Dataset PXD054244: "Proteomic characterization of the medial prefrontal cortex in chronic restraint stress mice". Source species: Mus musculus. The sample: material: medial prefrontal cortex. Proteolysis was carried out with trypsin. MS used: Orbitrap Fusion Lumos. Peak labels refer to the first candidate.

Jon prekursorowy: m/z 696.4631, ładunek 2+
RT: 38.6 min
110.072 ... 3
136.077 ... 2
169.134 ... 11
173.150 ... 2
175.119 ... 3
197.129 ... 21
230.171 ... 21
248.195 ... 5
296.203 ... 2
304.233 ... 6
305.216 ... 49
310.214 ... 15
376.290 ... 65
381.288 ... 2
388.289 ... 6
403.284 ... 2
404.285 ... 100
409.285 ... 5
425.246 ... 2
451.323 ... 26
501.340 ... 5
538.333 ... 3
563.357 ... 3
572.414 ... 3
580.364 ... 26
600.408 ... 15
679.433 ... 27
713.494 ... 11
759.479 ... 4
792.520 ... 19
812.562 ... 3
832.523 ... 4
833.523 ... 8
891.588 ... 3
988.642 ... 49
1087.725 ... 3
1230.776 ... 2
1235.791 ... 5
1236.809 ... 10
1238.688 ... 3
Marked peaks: [(169.134, "int. PV-CO"), (197.129, "int. PV"), (305.216, "cleaved tag"), (310.214, "int. PVI"), (376.290, "a1"), (404.285, "b1"), (409.285, "int. PVIV"), (451.323, "y1"), (501.340, "b2"), (572.414, "a3"), (580.364, "y2"), (600.408, "b3"), (679.433, "y3"), (713.494, "b4"), (792.520, "y4"), (812.562, "b5"), (891.588, "y5"), (988.642, "y6")]
Call: [+304.2071]-VPVIVEK[+304.2071], 99%
Mods: a TMTpro tag on the N-terminus and a TMTpro tag on K7
Chemical formula: C53[13C]14H116N10[15N]4O16
Error: +5.1 ppm
Explained intensity: 82%
Backbone bonds with an ion: 6 of 6
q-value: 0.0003
Order not fixed by the main ion series: none